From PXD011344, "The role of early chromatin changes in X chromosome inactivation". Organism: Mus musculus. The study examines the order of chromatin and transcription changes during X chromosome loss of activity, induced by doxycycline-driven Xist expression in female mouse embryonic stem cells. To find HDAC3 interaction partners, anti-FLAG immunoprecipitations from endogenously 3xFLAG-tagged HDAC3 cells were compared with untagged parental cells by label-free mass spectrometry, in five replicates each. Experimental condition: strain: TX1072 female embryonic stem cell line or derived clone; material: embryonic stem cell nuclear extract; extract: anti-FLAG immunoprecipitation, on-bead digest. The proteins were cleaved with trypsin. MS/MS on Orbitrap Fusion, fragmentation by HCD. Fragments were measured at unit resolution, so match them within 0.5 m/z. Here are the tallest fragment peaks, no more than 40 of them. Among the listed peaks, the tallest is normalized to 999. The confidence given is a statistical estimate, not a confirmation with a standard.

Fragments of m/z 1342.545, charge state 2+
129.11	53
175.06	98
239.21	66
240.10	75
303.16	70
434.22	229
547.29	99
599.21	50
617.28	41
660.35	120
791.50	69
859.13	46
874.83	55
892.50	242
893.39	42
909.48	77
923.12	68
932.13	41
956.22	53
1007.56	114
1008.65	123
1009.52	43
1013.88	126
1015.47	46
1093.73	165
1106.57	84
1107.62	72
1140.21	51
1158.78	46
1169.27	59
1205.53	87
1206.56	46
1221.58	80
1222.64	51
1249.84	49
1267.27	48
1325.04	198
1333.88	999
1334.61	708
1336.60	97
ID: QKDEDDDEEEDDDVDTMLIMQR
Confidence: very high
Other contenders: nothing close
Mods: none
Monoisotopic mass: 2683.0749 Da
Intensity explained: 56%
Bonds covered: 11 of 21
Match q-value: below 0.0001
Source protein: Afadin (Afdn, Q9QZQ1)
Residues: 1573-1594
Organism: Mus musculus
Order not fixed by the main ion series: Q1-D11
Fragment annotation:
| m/z | ion |
|---|---|
| 175.06 | y1 |
| 303.16 | y2 |
| 434.22 | y3 |
| 547.29 | y4 |
| 660.35 | y5 |
| 791.50 | y6 |
| 892.50 | y7 |
| 1007.56 | y8 |
| 1106.57 | y9 |
| 1221.58 | y10 |
| 1336.60 | y11 |
| 239.21 | b2-18 |
| 240.10 | b2-17 |
| 599.21 | b5-17 |
| 1205.53 | a10 or y20-18^2 |
| 1333.88 | precursor-18^2 |
| 893.39 | y7+i |
| 1107.62 | y9+i |
| 1222.64 | y10+i |